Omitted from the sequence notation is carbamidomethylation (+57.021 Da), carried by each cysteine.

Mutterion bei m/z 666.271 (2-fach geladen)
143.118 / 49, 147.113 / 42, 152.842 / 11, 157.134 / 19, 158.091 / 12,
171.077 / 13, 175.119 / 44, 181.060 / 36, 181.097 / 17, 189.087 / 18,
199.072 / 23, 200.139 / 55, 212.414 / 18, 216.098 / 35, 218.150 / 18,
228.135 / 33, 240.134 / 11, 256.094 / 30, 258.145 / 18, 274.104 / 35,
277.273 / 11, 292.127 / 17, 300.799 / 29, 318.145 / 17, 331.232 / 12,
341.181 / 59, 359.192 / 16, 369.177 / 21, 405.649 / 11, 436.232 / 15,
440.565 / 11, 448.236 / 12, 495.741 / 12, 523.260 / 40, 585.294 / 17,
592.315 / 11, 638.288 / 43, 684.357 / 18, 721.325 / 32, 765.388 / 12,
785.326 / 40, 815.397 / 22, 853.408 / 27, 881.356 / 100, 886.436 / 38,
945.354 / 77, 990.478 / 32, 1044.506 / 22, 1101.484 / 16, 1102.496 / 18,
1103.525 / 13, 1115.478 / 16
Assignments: y1-NH3 (158.091); y1 (175.119); a2 (189.087); b2-H2O (199.072); int SGI-H2O (240.134); b3-H2O (256.094); int SGI (258.145); b3 (274.104); b4-H2O (369.177); y4 (436.232); y5 (523.260); y6 (638.288); y7-CH4SO (721.325); y7 (785.326); y8-CH4SO (881.356); y8 (945.354)
Top candidate: ESGICM(+15.99)DSGGFR (confidence 99%)
Mods: oxidation on M6 | Molecular formula: C52H82N16O21S2 | Calculated mass: 1330.5282 Da | Bond coverage: 7 of 11 | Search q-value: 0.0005 | From protein: Secernin-2 (Scrn2, Q6AYR8) | Protein's organism: Rattus norvegicus | Observed mass: 1330.527 Da

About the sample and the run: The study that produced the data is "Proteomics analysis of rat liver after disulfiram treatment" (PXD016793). Sample species: Rattus norvegicus. Digest: trypsin. Fragment spectra were generated by HCD and measured on Q Exactive.